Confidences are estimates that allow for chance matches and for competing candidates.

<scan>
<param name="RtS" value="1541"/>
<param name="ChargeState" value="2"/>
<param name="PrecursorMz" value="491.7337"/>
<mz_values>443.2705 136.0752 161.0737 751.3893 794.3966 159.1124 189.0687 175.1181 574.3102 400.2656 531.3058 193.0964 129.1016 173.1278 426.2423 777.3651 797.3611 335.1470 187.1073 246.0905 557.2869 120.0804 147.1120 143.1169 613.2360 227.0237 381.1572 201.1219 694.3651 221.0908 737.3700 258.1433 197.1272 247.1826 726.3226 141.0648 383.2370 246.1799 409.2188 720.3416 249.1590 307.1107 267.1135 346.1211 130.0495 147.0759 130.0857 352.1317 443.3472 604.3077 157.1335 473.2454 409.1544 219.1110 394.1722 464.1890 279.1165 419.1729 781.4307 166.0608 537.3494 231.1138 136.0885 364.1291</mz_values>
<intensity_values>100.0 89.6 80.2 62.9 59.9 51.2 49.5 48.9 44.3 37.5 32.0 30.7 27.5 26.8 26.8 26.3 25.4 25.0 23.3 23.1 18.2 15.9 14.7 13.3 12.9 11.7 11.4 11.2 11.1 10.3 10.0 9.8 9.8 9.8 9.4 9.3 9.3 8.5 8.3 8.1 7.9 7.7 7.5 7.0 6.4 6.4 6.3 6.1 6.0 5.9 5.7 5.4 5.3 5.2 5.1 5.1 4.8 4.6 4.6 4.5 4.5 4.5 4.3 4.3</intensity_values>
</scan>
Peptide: GMGYMPK[Carbamyl]R
How sure: probable
Mods: carbamylation on K7 | Chemical formula: C41H67N13O11S2 | Backbone bonds with an ion: 5 of 7 | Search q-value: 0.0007 | Measured neutral mass: 981.453 Da | Order taken from the database: G1-M2, P6-K7
Explained peaks: 175.1181 -> y1, 443.2705 -> y3, 574.3102 -> y4, 737.3700 -> y5, 794.3966 -> y6, 189.0687 -> b2, 246.0905 -> b3, 409.1544 -> b4, 426.2423 -> y3-NH3, 557.2869 -> y4-NH3, 720.3416 -> y5-NH3, 777.3651 -> y6-NH3, 161.0737 -> a2, 381.1572 -> a4, 193.0964 -> GY-CO internal, 221.0908 -> GY internal, 352.1317 -> MGY internal, 136.0752 -> imm(Y)

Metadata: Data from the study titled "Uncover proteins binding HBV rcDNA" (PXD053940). The sample derives from Homo sapiens. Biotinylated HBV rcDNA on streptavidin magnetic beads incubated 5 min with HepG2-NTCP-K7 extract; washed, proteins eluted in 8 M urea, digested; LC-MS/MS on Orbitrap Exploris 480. Protease for the digest: trypsin. Tandem mass spectra were obtained on Orbitrap Exploris 480 by means of HCD fragmentation.